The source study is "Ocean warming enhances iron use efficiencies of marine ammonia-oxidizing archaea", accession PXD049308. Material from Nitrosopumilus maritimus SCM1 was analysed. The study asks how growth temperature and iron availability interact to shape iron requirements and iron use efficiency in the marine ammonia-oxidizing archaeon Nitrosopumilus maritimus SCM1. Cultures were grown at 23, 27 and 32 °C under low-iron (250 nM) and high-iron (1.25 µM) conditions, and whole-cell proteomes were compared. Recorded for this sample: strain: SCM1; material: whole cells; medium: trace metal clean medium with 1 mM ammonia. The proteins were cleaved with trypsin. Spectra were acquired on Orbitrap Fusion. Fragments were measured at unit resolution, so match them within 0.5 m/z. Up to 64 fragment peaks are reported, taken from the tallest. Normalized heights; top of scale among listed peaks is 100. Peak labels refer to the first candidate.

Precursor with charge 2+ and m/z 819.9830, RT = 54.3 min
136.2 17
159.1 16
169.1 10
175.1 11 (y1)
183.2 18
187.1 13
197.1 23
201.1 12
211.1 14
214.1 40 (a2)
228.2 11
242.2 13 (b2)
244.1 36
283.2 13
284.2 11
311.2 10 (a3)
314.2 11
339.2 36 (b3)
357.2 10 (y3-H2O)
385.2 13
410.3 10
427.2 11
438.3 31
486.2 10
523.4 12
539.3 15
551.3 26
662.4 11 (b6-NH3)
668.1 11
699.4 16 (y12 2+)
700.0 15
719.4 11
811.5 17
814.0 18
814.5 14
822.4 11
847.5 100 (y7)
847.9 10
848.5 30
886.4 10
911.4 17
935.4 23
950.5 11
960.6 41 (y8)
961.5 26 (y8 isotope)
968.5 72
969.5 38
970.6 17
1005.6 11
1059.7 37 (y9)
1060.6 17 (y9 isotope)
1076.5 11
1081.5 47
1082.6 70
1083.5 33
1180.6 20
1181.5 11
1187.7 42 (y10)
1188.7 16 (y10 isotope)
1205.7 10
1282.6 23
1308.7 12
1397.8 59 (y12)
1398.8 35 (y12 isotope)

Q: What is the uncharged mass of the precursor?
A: Multiplying (m/z − 1.00728) by 2 gives a neutral mass of 1637.951 Da.

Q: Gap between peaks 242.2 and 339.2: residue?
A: The spacing of 97.0 matches proline (P), whose residue mass is 97.1.

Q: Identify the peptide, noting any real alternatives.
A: QIPIQVLPLFDSIR
Match probability: 95%
Competing matches: none close